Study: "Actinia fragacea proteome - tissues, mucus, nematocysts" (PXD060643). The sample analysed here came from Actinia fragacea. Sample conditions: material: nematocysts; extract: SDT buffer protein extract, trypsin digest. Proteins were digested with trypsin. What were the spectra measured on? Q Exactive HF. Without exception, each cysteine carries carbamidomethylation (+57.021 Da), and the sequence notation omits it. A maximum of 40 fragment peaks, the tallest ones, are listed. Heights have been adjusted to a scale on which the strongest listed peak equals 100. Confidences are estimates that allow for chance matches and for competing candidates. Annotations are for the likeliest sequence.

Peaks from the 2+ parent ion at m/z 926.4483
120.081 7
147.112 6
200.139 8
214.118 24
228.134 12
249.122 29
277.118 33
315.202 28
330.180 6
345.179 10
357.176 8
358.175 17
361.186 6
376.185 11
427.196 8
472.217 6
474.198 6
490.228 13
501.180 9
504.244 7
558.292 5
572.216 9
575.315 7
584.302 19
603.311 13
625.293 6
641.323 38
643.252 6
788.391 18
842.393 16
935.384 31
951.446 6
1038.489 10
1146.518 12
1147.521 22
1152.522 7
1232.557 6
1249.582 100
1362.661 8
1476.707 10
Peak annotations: 147.11 y1, 315.20 y3, 584.30 y6, 641.32 y7, 788.39 y8, 951.45 y9, 1038.49 y10, 1152.52 y11, 1249.58 y12, 625.29 y12++, 1362.66 y13, 1476.71 y14, 277.12 b2, 376.19 b3, 490.23 b4, 603.31 b5, 200.14 y2-H2O, 1232.56 y12-NH3, 358.18 b3-H2O, 472.22 b4-H2O, 249.12 a2, 575.32 a5, 214.12 int. VN, 228.13 int. NL, 361.19 int. FVN, 120.08 F immonium
Best match: EFVNLPNSYFGPGDPAK
Conf.: 99%
Modifications: none
Calculated monoisotopic mass: 1850.8839 Da
Precursor error: -1.0 ppm
Share of listed intensity explained: 74%
Bonds covered: 12 of 16
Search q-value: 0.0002
Protein: Uncharacterized protein LOC116286600 (LOC116286600, A0A6P8GXL8)